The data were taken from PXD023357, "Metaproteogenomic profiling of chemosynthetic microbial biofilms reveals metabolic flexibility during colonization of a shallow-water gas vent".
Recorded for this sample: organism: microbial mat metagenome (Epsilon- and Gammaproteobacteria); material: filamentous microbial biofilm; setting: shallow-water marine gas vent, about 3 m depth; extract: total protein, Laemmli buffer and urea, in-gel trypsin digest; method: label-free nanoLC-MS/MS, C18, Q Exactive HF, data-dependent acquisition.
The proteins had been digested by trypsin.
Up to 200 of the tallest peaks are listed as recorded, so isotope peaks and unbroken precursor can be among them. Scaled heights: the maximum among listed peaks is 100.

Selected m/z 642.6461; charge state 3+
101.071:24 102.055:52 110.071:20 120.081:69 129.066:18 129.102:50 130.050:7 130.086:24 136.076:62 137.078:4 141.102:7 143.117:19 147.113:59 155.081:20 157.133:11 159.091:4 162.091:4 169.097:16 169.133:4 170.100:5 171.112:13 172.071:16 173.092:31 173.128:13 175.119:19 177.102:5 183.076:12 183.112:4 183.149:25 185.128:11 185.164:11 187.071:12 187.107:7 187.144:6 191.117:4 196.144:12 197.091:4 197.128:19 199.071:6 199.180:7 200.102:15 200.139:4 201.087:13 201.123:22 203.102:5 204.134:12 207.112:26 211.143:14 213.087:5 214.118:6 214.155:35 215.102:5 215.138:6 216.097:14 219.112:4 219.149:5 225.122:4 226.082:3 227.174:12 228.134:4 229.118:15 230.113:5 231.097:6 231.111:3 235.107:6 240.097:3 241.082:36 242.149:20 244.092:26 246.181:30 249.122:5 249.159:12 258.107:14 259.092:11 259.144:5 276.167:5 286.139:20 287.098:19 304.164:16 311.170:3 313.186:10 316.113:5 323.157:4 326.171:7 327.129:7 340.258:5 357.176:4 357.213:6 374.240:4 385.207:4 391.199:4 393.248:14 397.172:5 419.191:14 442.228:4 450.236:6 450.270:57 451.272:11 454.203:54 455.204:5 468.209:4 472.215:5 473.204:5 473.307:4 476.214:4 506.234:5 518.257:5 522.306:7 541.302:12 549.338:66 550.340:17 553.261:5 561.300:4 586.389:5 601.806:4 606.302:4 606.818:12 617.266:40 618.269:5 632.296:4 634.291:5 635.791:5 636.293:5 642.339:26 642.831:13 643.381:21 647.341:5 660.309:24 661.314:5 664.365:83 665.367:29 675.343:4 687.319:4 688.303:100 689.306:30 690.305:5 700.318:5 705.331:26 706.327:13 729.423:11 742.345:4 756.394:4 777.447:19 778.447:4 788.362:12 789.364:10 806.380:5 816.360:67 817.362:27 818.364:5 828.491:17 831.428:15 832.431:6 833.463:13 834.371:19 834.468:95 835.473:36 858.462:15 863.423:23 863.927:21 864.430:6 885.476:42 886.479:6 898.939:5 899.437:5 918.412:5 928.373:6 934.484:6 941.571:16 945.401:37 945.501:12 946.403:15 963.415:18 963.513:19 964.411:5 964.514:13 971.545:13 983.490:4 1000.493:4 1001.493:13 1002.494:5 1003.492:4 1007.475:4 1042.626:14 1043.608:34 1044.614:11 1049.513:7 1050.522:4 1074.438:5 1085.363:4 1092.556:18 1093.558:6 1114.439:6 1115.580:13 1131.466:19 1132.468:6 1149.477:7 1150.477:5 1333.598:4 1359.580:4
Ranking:
#1 EANRYAEEEGLDVGFVK, 99%
Modified residues: none | Calculated monoisotopic mass: 1924.9167 Da | Precursor error: -0.1 ppm | Cleavages seen: 14 of 16 | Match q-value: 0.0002
Interpreted peaks: y1 (147.113); y2 (246.181); y3 (393.248); y3++ (197.128); y4 (450.270); y5 (549.338); y6 (664.365); y7 (777.447); y8 (834.468); y9 (963.513); y10 (1092.556); y15++ (863.423); y16++ (898.939); b2 (201.087); b5 (634.291); b6 (705.331); b7 (834.371); b8 (963.415); b10 (1149.477); y1-H2O (129.102); y1-NH3 (130.086); y6-NH3 (647.341); y9-H2O (945.501); b2-H2O (183.076); b4-NH3 (454.203); b5-NH3 (617.266); b6-H2O (687.319); b6-NH3 (688.303); b7-H2O (816.360); b8-H2O (945.401); b8-H2O++ (473.204); b9-H2O (1074.438); b10-H2O (1131.466); b12-H2O (1359.580); a1 (102.055); a2 (173.092); a5 (606.302); a7 (806.380); GL-CO internal (143.117); GL internal (171.112); EG internal (187.071); DV-CO internal (187.107); LD-CO internal (201.123); YA-CO internal (207.112); DV internal (215.102); LD internal (229.118); EE-CO internal (231.097); YA internal (235.107); EE-H2O internal (241.082); EE internal (259.092); GLD internal (286.139); VGF internal (304.164); EEG internal (316.113); GLDV internal (385.207); DVGF internal (419.191); imm F (120.081); imm Y (136.076); imm Y 13C (137.078); y4 13C (451.272); b4-NH3 13C (455.204); y5 13C (550.340); b5-NH3 13C (618.269); y6 13C (665.367); b6-NH3 13C (689.306); b6-NH3 13C2 (690.305); y7 13C (778.447); b7-H2O 13C (817.362); b7-H2O 13C2 (818.364); y8 13C (835.473); y15++ 13C (863.927); y15++ 13C2 (864.430); y16++ 13C (899.437); b8-H2O 13C (946.403); b8 13C (964.411); y9 13C (964.514); y10 13C (1093.558); b10-H2O 13C (1132.468); b10 13C (1150.477)